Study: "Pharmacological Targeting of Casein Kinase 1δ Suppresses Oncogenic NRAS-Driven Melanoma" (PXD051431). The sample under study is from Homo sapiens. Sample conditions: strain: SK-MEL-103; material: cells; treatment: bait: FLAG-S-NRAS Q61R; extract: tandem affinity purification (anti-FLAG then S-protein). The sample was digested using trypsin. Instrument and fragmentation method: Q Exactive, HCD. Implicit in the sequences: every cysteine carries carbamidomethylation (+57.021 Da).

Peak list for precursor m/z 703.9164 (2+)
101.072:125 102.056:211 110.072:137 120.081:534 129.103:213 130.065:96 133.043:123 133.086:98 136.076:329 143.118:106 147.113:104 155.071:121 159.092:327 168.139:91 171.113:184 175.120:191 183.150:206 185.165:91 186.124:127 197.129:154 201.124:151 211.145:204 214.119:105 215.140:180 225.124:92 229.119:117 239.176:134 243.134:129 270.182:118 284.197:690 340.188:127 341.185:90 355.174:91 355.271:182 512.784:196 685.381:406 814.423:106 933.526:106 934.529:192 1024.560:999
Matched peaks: y9 = 1024.560, b3 = 284.197, y6 = 685.381, imm W = 159.092, imm E = 102.056, int PL-CO = 183.150, int PL = 211.145, y9++ = 512.784, y1 = 175.120, b2 = 171.113, int LE-CO = 215.140, int VP = 197.129, int LE = 243.134, int PLE = 340.188, int GLV = 270.182, y7 = 814.423, a2 = 143.118, int LE-H2O = 225.124
Best hit: LGLVPLEPGGWLR
Confidence: confident
PTMs: none
Monoisotopic mass: 1405.8082 Da
Error: +7.2 ppm
Bonds covered: 6 of 12
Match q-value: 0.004
Species: Homo sapiens
Observed mass: 1405.818 Da
Termini: one end was not made by the enzyme